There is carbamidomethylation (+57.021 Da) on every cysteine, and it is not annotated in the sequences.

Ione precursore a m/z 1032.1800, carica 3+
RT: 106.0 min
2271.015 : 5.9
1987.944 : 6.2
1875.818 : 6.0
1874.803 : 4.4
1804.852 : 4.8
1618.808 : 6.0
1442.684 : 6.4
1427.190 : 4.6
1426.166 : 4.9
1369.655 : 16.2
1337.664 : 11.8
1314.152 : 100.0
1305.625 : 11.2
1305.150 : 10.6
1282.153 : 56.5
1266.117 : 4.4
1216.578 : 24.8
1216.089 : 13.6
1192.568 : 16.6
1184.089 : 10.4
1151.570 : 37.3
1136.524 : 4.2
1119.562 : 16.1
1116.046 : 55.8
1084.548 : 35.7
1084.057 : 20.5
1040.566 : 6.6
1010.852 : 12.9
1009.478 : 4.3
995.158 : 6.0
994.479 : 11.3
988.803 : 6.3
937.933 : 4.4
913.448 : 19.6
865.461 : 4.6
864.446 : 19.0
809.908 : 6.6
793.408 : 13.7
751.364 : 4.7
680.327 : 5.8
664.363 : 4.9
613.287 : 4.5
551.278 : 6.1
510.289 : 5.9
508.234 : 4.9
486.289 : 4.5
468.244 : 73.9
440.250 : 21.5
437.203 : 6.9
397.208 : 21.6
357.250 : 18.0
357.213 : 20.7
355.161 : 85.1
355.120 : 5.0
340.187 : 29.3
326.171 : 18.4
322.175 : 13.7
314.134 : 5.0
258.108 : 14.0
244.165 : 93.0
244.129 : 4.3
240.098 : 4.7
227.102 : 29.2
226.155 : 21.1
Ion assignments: 244.165 [y2], 357.250 [y3], 486.289 [y4], 1040.566 [y9], 1618.808 [y14], 809.908 [y14^2+], 1804.852 [y16], 1116.046 [y20^2+], 1151.570 [y21^2+], 1216.089 [y22^2+], 1314.152 [y24^2+], 1442.684 [y26^2+], 994.479 [y27^3+], 340.187 [b3], 468.244 [b4], 664.363 [b6], 793.408 [b7], 864.446 [b8], 1369.655 [b25^2+], 1426.166 [b26^2+], 226.155 [y2-H2O], 1119.562 [y21-CH4SO^2+], 1184.089 [y22-CH4SO^2+], 1282.153 [y24-CH4SO^2+], 1305.150 [y24-H2O^2+], 1305.625 [y24-NH3^2+], 322.175 [b3-H2O], 440.250 [a4], 1010.852 [p-CH4SO^3+], 227.102 [int(PE)], 240.098 [int(EQ-H2O)], 258.108 [int(EQ)], 314.134 [int(PSE)], 326.171 [int(PVE)], 355.161 [int(PEQ)], 397.208 [int(PVEA)], 551.278 [int(PEQPV)], 680.327 [int(PEQPVE)]
Peptide call: LPEQPVEAPSEIADSSM[Oxidation]TRPQESLELPK (prob. 90%)
Formula: C132H216N34O49S
Theoretical neutral mass: 3093.5176 Da
Explained intensity: 78%
Backbone bonds with an ion: 13 of 27
Protein match: Protein SON (Son, Q9QX47)
Protein positions: 334-361
Taxon: Mus musculus
Observed mass: 3093.518 Da
Residues whose order the peaks leave open: P5-V6, P9-I12, A13-D14, S15-R19, P20-L24, P27-K28

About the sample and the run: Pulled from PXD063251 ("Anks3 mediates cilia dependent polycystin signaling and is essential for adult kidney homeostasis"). The sample was obtained from Mus musculus. Sample conditions: strain: Pkd1 flox/flox; Pax8rtTA; TetOCre; material: primary kidney cell culture; extract: anti-Anks3 immunoprecipitate, 75 kDa gel band. Protein digestion was performed with trypsin. Tandem mass spectra were obtained on Q Exactive Plus.